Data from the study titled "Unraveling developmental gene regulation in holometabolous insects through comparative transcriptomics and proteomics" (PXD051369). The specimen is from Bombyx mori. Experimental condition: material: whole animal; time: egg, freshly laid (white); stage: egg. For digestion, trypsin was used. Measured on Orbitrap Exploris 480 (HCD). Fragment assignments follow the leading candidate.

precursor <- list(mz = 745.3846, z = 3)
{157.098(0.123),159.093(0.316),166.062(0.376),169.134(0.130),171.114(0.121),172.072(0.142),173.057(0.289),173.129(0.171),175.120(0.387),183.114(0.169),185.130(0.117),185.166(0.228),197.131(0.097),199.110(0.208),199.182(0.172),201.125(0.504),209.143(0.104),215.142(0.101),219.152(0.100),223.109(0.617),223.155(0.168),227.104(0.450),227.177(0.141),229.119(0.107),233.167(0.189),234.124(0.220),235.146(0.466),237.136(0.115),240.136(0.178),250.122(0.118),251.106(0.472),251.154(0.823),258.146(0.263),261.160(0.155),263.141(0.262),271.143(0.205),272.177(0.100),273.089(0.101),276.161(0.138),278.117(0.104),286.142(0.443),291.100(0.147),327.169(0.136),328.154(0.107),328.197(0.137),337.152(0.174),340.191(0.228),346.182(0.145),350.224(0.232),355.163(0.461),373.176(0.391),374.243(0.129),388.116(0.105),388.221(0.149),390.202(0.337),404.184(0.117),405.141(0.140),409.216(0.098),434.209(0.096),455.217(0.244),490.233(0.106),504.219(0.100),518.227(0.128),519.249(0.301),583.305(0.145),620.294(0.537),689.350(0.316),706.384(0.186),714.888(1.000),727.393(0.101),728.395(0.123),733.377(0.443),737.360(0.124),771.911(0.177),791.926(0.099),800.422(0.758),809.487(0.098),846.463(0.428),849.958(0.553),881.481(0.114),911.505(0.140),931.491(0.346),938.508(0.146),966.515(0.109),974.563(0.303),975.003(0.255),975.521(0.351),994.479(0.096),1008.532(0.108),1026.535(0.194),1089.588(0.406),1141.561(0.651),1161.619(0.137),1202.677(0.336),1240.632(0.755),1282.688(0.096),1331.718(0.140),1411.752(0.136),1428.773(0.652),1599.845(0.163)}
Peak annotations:
b2	173.057
a3	258.146
int VGN	271.143
y2	276.161
b3	286.142
int PEL	340.191
b4-H2O	355.163
b4	373.176
y3	390.202
int YVGN	434.209
int PELD	455.217
b5-H2O	518.227
y4	519.249
y5	620.294
y12-NH3²⁺	706.384
y12²⁺	714.888
y6	733.377
y13²⁺	771.911
y14²⁺	800.422
y7	846.463
y15²⁺	849.958
y16²⁺	931.491
y8	974.563
y17²⁺	975.003
y9	1089.588
y10	1202.677
y11	1331.718
y12-NH3	1411.752
y12	1428.773
y14	1599.845
First choice: GDLSYVGNPELDKLLTENEK
Estimated confidence: almost certain
Chemical formula: C97H156N24O36; Monoisotopic mass: 2233.1114 Da; Mass error: +9.2 ppm; Matched intensity: 42%; Bonds covered: 17 of 19; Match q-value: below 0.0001; Source protein: Probable arginine--tRNA ligase, cytoplasmic (101737924, A0A8R1WK71); Position in protein: 33-52; Organism: Bombyx mori; Neutral mass: 2233.132 Da; Residues whose order the peaks leave open: G1-D2, E19-K20